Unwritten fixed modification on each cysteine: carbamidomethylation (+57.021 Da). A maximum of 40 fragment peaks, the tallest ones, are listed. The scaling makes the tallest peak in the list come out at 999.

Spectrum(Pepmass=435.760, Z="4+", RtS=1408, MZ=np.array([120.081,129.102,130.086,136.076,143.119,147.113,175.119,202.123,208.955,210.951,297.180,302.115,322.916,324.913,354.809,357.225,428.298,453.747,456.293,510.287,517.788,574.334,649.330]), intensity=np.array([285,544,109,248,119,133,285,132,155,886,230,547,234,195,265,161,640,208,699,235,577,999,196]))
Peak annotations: 147.113 (y1), 517.788 (y8++), 574.334 (y9++), 357.225 (b3), 456.293 (b4), 297.180 (b5++), 129.102 (y1-H2O), 130.086 (y1-NH3), 120.081 (b2-NH3++), 428.298 (a4), 136.076 (Y immonium)
Putative IDs:
1) RVTVHLVYSERRPK [90%]
Modifications: none
Calculated monoisotopic mass: 1738.9955 Da
Backbone bonds with an ion: 5 of 13
Protein: Uncharacterized protein C17orf78 homolog (Gm11437, Q5QR91)
Protein positions: 79-92
Species: Mus musculus
Stretches of unproven order: R1-T3, V7-P13

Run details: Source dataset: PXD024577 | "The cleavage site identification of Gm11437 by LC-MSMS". Organism(s): Mus musculus. Experimental condition: strain: Sf9 cells; material: purified protein from culture medium (gel band); genotype: expression of mouse Gm11437-FLAG-His; extract: in-gel digestion. The proteins were cleaved with trypsin. Tandem mass spectra were obtained on Q Exactive.